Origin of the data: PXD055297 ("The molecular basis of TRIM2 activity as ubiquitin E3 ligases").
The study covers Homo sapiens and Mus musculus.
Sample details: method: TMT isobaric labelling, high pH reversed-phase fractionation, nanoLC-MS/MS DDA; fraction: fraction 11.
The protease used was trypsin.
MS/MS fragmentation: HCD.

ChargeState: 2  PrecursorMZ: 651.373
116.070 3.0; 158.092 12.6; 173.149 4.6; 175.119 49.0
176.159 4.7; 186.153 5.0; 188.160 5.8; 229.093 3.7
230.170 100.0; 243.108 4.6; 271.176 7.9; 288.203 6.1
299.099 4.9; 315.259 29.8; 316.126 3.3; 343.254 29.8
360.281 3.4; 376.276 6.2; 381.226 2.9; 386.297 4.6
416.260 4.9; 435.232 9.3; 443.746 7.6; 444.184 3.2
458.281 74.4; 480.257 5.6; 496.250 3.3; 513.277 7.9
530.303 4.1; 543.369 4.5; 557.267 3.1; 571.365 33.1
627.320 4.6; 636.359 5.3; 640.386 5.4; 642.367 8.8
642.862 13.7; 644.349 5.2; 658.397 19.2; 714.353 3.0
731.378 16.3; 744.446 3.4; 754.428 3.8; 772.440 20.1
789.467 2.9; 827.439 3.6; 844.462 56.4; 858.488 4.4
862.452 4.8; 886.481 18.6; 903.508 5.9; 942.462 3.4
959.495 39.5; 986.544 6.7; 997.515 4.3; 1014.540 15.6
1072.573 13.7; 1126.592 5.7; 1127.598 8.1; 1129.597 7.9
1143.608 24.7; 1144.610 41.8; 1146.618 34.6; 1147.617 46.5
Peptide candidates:
  [TMT6plex]-LDISNNQLR, probability 0.99
Chemical formula: C52[13C]4H97N16[15N]O18; Cleavages seen: 8 of 8; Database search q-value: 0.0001; Observed mass: 1300.731 Da; Order taken from the database: none
Identified fragments: 175.12 (y1), 288.20 (y2), 416.26 (y3), 530.30 (y4), 644.35 (y5), 731.38 (y6), 844.46 (y7), 959.50 (y8), 343.25 (b1), 458.28 (b2), 571.37 (b3), 658.40 (b4), 772.44 (b5), 886.48 (b6), 1014.54 (b7), 158.09 (y1-NH3), 271.18 (y2-NH3), 513.28 (y4-NH3), 627.32 (y5-NH3), 714.35 (y6-NH3), 827.44 (y7-NH3), 942.46 (y8-NH3), 640.39 (b4-H2O), 754.43 (b5-H2O), 997.52 (b7-NH3), 315.26 (a1), 543.37 (a3), 744.45 (a5), 858.49 (a6), 986.54 (a7), 642.37 (precursor-H2O 2+), 642.86 (precursor-NH3 2+), 229.09 (internal NN), 243.11 (internal NQ), 316.13 (internal SNN), 444.18 (internal SNNQ), 230.17 (cleaved tag)